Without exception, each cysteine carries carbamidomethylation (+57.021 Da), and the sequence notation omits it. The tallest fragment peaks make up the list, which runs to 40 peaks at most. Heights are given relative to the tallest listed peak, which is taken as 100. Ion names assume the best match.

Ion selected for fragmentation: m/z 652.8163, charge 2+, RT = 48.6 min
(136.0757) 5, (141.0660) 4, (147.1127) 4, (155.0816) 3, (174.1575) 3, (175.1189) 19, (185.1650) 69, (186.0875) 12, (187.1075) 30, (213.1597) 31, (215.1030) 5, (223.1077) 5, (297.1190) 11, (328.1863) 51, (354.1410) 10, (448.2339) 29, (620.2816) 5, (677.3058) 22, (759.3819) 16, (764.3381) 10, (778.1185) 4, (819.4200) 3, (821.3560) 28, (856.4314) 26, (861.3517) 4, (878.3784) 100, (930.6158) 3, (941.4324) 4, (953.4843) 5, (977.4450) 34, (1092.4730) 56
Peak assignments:
y1	175.1189
y3	448.2339
y5	620.2816
y6	677.3058
y7	764.3381
y8	821.3560
y9	878.3784
y10	977.4450
y11	1092.4730
b2	213.1597
b3	328.1863
y9-NH3	861.3517
a2	185.1650
internal VD-CO	187.1075
internal VD	215.1030
Putative peptide: LVDVGGSGGDCLR
Posterior probability: 0.99
Formula: C52H89N17O20S | Theoretical neutral mass: 1303.6190 Da | Precursor mass error: -0.8 ppm | Bond coverage: 9 of 12 | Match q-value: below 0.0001 | Order not shown by the fragments: L1-V2, G9-D10, C11-L12

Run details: Taxon: Cajanus cajan. Experimental condition: material: leaf. Protease for the digest: trypsin. The peptides were measured on Q Exactive HF.